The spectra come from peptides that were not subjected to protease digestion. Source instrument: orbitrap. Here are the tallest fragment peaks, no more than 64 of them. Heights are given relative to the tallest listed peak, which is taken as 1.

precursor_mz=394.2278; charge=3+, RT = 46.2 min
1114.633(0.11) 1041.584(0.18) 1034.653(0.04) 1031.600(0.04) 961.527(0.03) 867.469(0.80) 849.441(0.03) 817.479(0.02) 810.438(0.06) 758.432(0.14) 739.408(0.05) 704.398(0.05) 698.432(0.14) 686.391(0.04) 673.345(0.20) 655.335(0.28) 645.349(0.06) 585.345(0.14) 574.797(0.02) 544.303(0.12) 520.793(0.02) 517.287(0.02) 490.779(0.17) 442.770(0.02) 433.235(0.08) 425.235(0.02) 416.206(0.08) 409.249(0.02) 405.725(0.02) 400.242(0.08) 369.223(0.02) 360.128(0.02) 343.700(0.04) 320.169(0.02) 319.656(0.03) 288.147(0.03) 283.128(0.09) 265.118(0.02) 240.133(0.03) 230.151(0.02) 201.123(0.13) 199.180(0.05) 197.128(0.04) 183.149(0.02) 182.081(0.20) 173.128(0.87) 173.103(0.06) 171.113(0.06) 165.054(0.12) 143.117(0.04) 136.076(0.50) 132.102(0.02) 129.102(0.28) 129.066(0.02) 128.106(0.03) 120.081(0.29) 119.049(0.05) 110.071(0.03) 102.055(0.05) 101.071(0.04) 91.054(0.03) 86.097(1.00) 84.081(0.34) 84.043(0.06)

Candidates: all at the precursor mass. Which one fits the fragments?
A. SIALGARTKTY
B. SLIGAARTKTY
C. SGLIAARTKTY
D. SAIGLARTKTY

(B)
b and y ions that find a matching peak: 5 for A, 8 for B, 5 for C and 3 for D.

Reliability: 0.99
Peak annotations:
imm K-NH3 84.081
imm L/I 86.097
int GA-CO 101.071
int GA 129.066
imm Y 136.076
int IG-CO 143.117
int IG 171.113
a(2) 173.128
y(1) 182.081
b(2) 201.123
int TK 230.151
y(2)-H2O 265.118
y(2) 283.128
y(7)^2 405.725
y(8)-H2O^2 425.235
y(9)^2 490.779
y(6) 739.408
y(7) 810.438
y(8) 867.469